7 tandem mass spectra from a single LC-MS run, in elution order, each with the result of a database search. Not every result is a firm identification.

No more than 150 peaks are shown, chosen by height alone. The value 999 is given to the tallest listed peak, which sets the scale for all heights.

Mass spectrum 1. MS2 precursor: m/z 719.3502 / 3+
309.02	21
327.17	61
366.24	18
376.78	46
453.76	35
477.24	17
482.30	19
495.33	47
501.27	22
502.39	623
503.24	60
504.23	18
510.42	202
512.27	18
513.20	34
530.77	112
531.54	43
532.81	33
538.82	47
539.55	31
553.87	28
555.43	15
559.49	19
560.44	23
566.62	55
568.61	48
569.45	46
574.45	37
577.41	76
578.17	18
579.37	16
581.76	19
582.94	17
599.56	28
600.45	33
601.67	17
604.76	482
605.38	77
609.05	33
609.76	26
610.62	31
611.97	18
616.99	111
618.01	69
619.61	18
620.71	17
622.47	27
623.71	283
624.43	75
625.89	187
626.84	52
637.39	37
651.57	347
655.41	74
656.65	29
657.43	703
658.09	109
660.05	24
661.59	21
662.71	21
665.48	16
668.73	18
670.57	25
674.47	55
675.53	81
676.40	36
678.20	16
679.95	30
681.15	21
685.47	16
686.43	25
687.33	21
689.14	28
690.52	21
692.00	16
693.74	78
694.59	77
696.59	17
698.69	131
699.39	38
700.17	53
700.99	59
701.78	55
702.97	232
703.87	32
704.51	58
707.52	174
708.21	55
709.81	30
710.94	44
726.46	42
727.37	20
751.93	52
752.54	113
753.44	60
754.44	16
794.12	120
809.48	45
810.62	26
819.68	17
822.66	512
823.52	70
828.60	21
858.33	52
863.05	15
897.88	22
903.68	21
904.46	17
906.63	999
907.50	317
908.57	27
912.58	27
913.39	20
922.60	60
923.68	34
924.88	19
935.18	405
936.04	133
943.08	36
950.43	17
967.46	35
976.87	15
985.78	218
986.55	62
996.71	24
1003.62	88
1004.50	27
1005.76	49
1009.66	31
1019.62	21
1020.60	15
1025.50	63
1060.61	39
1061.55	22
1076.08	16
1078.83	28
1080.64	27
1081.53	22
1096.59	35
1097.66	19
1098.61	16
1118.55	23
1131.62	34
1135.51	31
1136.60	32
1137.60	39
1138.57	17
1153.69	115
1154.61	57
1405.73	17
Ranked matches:
1) GETGPAGRP[Oxidation]GEAGPPGPPGPAGEK, 0.70
Matched peaks:
906.63  y10
657.43  y22 3+
502.39  y11 2+
822.66  y18 2+
604.76  y20 3+
935.18  y21 2+
907.50  y10 isotope
702.97  b16 2+
985.78  y22 2+
625.89  b14 2+
794.12  y17 2+
1153.69  b13
752.54  y8
530.77  y12 2+
616.99  b14-H2O 2+
1003.62  y11
655.41  y7
1025.50  b11
753.44  y8 isotope
1154.61  b13 isotope
809.48  y9
726.46  b8
1060.61  y12
1096.59  b12
1131.62  y13
1004.50  y11 isotope
810.62  y9 isotope
1061.55  y12 isotope
727.37  b8 isotope
1097.66  b12 isotope

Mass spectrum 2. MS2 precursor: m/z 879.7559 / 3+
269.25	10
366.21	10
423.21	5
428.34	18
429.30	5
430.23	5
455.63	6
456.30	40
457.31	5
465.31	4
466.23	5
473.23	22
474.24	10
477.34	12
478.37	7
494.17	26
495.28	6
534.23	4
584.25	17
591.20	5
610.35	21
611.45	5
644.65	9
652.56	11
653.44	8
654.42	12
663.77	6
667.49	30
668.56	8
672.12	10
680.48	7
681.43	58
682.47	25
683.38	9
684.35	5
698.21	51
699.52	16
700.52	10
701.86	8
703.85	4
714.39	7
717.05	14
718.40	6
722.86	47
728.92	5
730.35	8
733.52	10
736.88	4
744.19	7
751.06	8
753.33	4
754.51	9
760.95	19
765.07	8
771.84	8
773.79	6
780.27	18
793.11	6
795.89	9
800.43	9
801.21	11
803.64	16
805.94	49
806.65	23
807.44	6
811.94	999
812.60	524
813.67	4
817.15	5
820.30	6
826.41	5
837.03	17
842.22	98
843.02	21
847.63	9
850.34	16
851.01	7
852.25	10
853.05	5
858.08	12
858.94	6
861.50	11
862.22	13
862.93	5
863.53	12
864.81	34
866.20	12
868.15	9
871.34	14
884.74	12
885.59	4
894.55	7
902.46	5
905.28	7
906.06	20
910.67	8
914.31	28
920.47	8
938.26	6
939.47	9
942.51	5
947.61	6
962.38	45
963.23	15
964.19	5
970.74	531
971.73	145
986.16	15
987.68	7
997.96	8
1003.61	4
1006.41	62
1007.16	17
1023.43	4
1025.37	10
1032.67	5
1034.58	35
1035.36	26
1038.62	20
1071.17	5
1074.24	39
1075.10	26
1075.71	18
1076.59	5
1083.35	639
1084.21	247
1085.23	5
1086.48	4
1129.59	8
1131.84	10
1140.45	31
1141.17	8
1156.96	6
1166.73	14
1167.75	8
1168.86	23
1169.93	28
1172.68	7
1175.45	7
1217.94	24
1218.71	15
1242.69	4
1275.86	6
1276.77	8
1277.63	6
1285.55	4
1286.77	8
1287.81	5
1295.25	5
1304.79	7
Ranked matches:
1) GFPGNPGAP[Oxidation]GSPGPAGHQGAVGSP[Oxidation]GPAGPR, 0.20
2) GFPGNPGAPGSP[Oxidation]GPAGHQGAVGSP[Oxidation]GPAGPR, 0.10
Localization is not certain.
Matched peaks (best match):
811.94  y28 3+
1083.35  y25 2+
970.74  y22 2+
842.22  y19 2+
698.21  b8
667.49  y7
1168.86  y27 2+
473.23  b5
610.35  b7-NH3
1038.62  y12
474.24  b5 isotope
668.56  y7 isotope
611.45  b7-NH3 isotope

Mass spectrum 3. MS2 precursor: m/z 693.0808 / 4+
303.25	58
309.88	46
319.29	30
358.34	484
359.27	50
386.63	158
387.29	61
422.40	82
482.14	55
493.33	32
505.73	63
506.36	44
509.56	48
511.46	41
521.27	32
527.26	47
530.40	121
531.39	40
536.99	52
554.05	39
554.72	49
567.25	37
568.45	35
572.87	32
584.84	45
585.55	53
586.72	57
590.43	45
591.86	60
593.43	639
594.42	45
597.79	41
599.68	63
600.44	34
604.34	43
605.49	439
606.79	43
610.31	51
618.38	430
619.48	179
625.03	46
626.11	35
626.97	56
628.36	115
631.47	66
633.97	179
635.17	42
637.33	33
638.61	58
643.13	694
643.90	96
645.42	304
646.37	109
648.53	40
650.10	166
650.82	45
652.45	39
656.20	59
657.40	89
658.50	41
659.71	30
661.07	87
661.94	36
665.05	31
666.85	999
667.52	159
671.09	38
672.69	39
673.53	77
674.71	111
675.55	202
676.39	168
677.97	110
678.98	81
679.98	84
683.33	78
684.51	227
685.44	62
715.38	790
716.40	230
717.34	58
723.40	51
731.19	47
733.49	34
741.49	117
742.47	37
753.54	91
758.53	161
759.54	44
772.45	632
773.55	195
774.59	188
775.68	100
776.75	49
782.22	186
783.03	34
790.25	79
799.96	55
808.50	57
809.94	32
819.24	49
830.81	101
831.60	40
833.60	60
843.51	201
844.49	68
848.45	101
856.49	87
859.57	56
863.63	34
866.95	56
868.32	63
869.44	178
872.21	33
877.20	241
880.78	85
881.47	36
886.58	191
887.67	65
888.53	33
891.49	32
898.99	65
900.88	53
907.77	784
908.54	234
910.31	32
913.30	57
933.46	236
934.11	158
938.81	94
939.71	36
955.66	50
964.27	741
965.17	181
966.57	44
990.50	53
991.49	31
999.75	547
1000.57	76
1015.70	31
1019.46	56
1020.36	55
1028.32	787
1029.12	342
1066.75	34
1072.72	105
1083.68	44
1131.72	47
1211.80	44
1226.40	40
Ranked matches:
1) QGPSGPSGERGPPGPMGPP[Oxidation]GLAGPP[Oxidation]GESGR, 0.15
2) QGPSGPSGERGPP[Oxidation]GPMGPPGLAGPP[Oxidation]GESGR, 0.10
Localization is not certain.
Matched peaks (best match):
715.38  y7
1028.32  b23 2+
907.77  b20 2+
964.27  b21 2+
593.43  b7-H2O
772.45  y8
999.75  b22 2+
358.34  y7 2+
618.38  y6
716.40  y7 isotope
843.51  y9
773.55  y8 isotope
619.48  y6 isotope
880.78  y19 2+
679.98  b15 2+
422.40  y9 2+
844.49  y9 isotope
319.29  y3

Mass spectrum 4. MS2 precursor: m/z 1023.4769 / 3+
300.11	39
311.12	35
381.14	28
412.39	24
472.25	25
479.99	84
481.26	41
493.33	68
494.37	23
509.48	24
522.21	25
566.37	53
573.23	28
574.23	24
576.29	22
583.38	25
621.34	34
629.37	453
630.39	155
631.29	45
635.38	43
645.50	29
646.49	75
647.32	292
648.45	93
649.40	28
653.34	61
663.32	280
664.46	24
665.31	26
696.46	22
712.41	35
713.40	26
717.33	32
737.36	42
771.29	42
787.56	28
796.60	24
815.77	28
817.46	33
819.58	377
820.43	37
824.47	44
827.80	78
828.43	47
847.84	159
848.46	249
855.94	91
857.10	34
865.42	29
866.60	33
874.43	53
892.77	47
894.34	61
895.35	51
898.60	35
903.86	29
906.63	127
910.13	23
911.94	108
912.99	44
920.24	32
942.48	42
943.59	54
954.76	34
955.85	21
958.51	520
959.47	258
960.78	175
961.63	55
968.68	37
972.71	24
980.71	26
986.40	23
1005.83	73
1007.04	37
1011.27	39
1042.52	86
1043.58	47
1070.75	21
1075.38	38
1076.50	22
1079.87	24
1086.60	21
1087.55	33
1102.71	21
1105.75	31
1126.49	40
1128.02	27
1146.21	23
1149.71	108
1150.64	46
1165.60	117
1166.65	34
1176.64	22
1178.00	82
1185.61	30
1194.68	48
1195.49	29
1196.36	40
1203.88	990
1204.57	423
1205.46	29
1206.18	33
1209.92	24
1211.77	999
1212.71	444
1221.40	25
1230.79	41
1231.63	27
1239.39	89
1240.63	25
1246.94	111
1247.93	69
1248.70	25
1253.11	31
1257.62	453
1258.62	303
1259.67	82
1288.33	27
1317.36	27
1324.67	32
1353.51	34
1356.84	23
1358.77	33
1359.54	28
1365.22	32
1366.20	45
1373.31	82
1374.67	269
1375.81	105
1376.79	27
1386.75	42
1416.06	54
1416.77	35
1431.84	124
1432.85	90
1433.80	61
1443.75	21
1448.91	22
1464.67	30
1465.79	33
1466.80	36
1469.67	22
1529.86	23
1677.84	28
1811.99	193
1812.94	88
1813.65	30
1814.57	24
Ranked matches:
1) GLPGPPGAP[Oxidation]GPQGFQGPPGEP[Oxidation]GEP[Oxidation]GASGPM[Oxidation]GPR, 0.30
2) GLPGPPGAP[Oxidation]GPQGFQGPPGEP[Oxidation]GEP[Oxidation]GASGPMGP[Oxidation]R, 0.10
Localization is not certain.
Matched peaks (best match):
1211.77  y25 2+
958.51  y10
629.37  y13 2+ or b8-H2O
1257.62  y13
819.58  y17 2+
1258.62  y13 isotope
647.32  b8
1374.67  b15
959.47  y10 isotope
1811.99  b20
847.84  y18 2+
906.63  b20 2+
1431.84  b16
1246.94  y26 2+ or b14
911.94  y19 2+
1375.81  b15 isotope
648.45  b8 isotope
1432.85  b16 isotope
1812.94  b20 isotope
1042.52  b12
479.99  y10 2+
1043.58  b12 isotope
1386.75  y14
817.46  b10
1087.55  y11
717.33  y7
576.29  b7
1443.75  y15

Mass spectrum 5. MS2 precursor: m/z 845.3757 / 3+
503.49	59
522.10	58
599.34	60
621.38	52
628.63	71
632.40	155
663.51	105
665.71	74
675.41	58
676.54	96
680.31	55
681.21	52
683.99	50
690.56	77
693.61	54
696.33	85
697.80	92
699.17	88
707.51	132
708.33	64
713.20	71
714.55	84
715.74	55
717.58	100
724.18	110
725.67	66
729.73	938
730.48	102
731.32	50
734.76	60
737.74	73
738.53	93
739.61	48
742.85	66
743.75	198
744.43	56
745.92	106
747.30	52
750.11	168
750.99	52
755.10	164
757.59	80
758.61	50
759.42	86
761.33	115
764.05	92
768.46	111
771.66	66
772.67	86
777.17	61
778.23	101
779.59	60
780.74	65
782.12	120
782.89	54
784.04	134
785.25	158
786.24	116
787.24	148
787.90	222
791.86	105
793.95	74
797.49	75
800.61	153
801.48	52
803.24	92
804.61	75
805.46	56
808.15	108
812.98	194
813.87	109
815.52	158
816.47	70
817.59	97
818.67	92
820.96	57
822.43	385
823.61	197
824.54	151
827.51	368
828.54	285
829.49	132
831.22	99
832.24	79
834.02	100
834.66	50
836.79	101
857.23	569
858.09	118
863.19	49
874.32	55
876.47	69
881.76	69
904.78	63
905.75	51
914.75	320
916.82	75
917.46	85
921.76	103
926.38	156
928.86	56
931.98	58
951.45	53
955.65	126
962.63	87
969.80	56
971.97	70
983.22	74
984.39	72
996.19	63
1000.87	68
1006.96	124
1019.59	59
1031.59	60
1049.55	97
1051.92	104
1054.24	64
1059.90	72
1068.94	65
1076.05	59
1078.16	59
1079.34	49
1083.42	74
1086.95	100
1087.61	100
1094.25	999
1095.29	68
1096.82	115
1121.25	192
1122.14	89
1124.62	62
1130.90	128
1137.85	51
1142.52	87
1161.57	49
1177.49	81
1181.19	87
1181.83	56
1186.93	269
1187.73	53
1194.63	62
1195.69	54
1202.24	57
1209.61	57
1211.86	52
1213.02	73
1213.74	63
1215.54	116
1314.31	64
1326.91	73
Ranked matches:
1) NVLTC[Carbamidomethyl]HVC[Carbamidomethyl]LDIC[Carbamidomethyl]NIDPSC[Carbamidomethyl]SLGS, 0.99
Matched peaks:
857.23  b14 2+
822.43  y8
914.75  b15 2+
1186.93  b20 2+
743.75  b12 2+
823.61  y8 isotope
800.61  b13 2+
707.51  y7 or b6-H2O
663.51  b11 2+
1049.55  y10
917.46  y9-H2O
1209.61  y11

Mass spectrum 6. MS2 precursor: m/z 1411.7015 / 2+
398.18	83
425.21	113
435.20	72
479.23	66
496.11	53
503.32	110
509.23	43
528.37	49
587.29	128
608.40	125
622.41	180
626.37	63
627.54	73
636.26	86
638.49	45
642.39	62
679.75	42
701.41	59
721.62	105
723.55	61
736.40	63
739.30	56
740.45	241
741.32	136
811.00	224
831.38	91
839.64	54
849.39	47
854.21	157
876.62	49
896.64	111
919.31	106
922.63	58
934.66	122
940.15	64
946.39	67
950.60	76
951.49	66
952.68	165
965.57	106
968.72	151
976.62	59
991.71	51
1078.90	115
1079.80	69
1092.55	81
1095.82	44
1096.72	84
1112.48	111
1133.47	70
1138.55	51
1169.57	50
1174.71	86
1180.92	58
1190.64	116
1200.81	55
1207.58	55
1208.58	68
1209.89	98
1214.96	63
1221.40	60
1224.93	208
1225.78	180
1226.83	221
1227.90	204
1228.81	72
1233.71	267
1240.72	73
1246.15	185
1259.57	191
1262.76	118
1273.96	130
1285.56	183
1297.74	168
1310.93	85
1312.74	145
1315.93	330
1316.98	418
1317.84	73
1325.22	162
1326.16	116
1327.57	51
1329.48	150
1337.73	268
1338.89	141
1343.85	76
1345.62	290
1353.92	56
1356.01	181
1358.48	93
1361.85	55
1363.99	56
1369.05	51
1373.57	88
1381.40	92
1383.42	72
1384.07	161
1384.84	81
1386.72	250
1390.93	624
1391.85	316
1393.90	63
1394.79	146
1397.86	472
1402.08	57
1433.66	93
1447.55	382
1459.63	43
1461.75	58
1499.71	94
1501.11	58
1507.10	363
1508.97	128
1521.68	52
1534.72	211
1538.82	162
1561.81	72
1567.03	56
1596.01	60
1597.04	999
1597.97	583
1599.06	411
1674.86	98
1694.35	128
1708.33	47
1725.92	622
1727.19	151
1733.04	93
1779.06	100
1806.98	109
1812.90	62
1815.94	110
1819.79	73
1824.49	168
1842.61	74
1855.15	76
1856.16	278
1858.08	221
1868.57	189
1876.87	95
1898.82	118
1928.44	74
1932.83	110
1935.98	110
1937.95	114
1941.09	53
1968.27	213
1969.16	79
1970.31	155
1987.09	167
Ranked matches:
1) NPNAMLVNLEEPLASTYQDVLYQAK at M+1, 0.45
2) NPNAMLVNLEEPLASTYQ[Deamidated]DVLYQAK, 0.10
3) NPN[Deamidated]AMLVNLEEPLASTYQDVLYQAK, 0.10
4) N[Deamidated]PNAMLVNLEEPLASTYQDVLYQAK, 0.05
Matched peaks (best match):
1597.04  y14
1725.92  y15
1597.97  y14 isotope
1507.10  b14
1315.93  y11
1386.72  y12
740.45  b7
1858.08  b17
1968.27  y17
622.41  y5
1297.74  y11-H2O
741.32  b7 isotope
721.62  y6
1096.72  b10
950.60  b9-NH3
1855.15  y16
723.55  b7-NH3
528.37  b5

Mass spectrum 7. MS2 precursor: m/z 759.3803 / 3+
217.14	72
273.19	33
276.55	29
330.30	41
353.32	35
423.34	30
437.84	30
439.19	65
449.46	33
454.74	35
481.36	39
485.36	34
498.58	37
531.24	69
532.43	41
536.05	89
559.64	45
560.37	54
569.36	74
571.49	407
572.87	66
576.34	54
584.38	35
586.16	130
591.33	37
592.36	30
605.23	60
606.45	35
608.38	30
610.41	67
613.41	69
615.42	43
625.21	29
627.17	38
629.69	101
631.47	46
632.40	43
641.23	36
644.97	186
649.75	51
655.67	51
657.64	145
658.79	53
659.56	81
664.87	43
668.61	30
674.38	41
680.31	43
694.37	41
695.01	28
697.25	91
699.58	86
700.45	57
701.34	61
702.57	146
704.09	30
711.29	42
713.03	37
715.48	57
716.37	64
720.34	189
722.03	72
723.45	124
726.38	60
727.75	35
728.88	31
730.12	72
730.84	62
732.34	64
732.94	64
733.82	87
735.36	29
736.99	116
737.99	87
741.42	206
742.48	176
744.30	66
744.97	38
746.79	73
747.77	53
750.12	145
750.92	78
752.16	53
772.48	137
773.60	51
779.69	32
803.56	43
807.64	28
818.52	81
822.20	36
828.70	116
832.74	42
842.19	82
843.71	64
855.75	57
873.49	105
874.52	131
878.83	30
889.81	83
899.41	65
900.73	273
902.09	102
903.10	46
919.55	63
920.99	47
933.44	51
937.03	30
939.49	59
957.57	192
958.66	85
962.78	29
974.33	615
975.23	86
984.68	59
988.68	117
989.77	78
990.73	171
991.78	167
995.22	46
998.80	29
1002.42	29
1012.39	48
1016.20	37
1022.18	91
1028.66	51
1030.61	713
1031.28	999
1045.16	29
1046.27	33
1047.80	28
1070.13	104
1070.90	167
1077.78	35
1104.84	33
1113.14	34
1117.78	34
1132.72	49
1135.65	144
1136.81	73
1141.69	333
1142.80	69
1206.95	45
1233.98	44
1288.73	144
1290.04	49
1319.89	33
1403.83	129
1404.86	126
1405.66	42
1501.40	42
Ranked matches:
1) AADQAELEEIAFDPSLVFIPT, 0.90
Matched peaks:
1030.61  b19 2+
974.33  b18 2+
571.49  b11 2+
1141.69  b11
900.73  b17 2+
957.57  b9
644.97  b12 2+
702.57  b13 2+
1135.65  y10
1288.73  b12
1403.83  b13
1404.86  b13 isotope
988.68  y9
828.70  b8
873.49  y8
1070.13  b20-H2O 2+
536.05  b10 2+
699.58  b7
958.66  b9 isotope
842.19  b16-H2O 2+
989.77  y9 isotope
1136.81  y10 isotope
1142.80  b11 isotope
330.30  y3
1319.89  y12

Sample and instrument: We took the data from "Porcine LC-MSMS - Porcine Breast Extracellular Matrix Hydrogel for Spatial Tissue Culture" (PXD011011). Derived from Sus scrofa domesticus. Proteomic characterisation of the extracellular matrix extracted from decellularised porcine breast fatty tissue, used to make hydrogels and porous scaffolds for spatial culture of human breast cells. Decellularisation with detergents (conventional method versus a modified method) was followed by protein extraction with a urea/thiourea gradient and LC-MS/MS identification. Experimental condition: material: decellularized breast fatty tissue extracellular matrix. Digestion was done with trypsin. The peptides were measured on LTQ Orbitrap Elite. Fragment tolerance: 0.5 m/z.